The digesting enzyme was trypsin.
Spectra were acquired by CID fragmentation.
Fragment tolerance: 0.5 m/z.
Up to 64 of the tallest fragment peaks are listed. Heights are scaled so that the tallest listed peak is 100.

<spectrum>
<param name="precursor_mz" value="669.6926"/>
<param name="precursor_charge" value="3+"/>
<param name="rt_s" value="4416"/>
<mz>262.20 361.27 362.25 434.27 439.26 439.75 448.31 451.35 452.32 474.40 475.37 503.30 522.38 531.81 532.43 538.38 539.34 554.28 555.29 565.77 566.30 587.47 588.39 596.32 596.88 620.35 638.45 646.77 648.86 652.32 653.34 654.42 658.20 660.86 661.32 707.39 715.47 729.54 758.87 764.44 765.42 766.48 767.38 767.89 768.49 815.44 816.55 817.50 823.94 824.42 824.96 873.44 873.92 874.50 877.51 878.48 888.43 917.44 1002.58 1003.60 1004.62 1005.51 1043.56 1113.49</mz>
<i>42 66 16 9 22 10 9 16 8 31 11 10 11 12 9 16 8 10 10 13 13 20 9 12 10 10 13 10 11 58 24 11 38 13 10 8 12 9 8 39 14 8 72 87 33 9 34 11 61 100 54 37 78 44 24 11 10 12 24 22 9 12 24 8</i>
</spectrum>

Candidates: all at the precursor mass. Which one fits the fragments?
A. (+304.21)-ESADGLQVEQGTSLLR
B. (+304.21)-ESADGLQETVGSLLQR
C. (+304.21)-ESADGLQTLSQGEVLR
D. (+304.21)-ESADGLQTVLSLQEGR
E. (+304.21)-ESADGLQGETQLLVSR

Answer: E ((+304.21)-ESADGLQGETQLLVSR). Matched b and y ion counts: 9 for A, 8 for B, 8 for C, 9 for D and 13 for E.

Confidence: very strong
Identified fragments: 262.20 y2 | 361.27 y3 | 474.40 y4 | 587.47 y5 | 715.47 y6 | 816.55 y7 | 1002.58 y9 | 565.77 y10++ | 434.27 b1 | 707.39 b4 | 764.44 b5 | 877.51 b6 | 1005.51 b7 | 531.81 b8++ | 596.32 b9++ | 646.77 b10++ | 767.38 b12++ | 824.42 b13++ | 873.92 b14++ | 503.30 b2-H2O or b7++ | 362.25 y3 M+1 | 475.37 y4 M+1 | 588.39 y5 M+1 | 765.42 b5 M+1 | 817.50 y7 M+1 | 878.48 b6 M+1